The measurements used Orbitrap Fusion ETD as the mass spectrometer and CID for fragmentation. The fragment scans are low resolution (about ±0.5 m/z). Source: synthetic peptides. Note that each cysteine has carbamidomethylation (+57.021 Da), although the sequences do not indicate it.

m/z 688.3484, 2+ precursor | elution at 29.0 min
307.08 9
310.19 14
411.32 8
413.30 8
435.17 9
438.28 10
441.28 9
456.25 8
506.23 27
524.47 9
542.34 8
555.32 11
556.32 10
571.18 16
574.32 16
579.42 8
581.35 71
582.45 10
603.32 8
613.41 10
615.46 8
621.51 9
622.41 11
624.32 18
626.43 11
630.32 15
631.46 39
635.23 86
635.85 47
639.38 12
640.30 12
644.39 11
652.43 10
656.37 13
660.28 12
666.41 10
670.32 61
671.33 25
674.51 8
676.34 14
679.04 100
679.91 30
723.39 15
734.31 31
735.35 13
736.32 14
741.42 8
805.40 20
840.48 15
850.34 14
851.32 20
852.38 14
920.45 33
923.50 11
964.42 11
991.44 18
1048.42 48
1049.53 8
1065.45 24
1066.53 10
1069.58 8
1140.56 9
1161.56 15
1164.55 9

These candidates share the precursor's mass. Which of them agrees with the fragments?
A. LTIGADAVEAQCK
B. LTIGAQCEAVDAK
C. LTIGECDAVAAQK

Chosen: A (LTIGADAVEAQCK). b and y ions with a match: 17 for A, 8 for B and 7 for C.

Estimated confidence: 99%
What each peak is:
679.04,prec-H2O++
635.23,y5
581.35,y11++
1048.42,y10
920.45,y8
734.31,y6
506.23,y4
805.40,y7
991.44,y9
624.32,b7-H2O
723.39,b8-H2O
1161.56,y11
310.19,b3-H2O
735.35,y6 isotope
923.50,b10-H2O
438.28,b5-H2O
435.17,y3
307.08,y2
1069.58,b11
456.25,b5
741.42,b8
1049.53,y10 isotope